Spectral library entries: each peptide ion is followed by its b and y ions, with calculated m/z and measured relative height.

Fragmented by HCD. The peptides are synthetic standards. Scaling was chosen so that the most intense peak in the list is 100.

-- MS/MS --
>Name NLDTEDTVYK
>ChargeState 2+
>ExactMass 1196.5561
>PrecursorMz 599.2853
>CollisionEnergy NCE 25
   mass/charge          int %          label
        147.11              4             y1
        228.13             30             b2
        310.18              8             y2
        343.16             10             b3
        409.24              2             y3
        428.21              2           y7++
        444.21              2             b4
        485.72              1           y8++
        510.29              3             y4
        542.26              6           y9++
        573.25              3             b5
        625.32              6             y5
        688.28              1             b6
        754.36             10             y6
        789.33              1             b7
        855.41             36             y7
        888.39              1             b8
        970.44            100             y8
       1083.52              3             y9

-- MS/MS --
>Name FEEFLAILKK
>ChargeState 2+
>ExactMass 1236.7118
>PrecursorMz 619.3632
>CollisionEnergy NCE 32
   mass/charge          int %          label
        147.11             64             y1
        275.21             25             y2
        277.12            100             b2
        388.29             22             y3
        406.16             40             b3
        545.83             26           y9++
        572.41             29             y5
        685.50             26             y6
        832.57             37             y7
        961.61             75             y8

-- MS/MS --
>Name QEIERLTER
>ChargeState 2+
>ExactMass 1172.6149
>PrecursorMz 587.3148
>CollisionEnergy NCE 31
   mass/charge          int %          label
        175.12            100             y1
        258.11             14             b2
        337.70             58           y5++
        458.76             67           y7++
        518.29             17             y4
        999.51             82             b8